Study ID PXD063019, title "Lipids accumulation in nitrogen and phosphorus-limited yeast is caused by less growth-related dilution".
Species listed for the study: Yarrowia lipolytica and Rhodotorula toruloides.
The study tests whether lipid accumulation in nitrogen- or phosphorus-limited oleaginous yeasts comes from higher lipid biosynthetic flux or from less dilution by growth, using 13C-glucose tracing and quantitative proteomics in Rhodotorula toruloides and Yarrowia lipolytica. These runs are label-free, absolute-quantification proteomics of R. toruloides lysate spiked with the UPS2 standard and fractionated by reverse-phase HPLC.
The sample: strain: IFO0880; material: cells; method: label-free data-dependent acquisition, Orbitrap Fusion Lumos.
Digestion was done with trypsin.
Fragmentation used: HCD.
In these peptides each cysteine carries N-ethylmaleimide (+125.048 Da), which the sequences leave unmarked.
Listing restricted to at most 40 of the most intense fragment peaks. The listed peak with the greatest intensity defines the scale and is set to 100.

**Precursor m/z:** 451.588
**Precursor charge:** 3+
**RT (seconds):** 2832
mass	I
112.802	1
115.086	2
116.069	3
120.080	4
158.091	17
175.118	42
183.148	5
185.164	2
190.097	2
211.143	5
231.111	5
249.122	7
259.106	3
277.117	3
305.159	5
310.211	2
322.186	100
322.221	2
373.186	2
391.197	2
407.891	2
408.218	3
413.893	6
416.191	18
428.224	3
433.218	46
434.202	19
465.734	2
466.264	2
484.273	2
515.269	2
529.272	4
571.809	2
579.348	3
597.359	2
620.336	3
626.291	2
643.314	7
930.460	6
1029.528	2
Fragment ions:
mz,ion
183.148,a2
211.143,b2
413.893,y12(3+)
428.224,y4
465.734,y9(2+)
515.269,y10(2+)
529.272,y5
571.809,y11(2+)
579.348,b6-H2O
597.359,b6
620.336,y12(2+)
626.291,y6-NH3
643.314,y6
930.460,y9
1029.528,y10
Leading candidate: LPLVSSINTSGHK [good]
Formula: C59H101N17O19 | Intensity explained: 15% | Cleavages seen: 8 of 12 | Order not fixed by the main ion series: S10-K13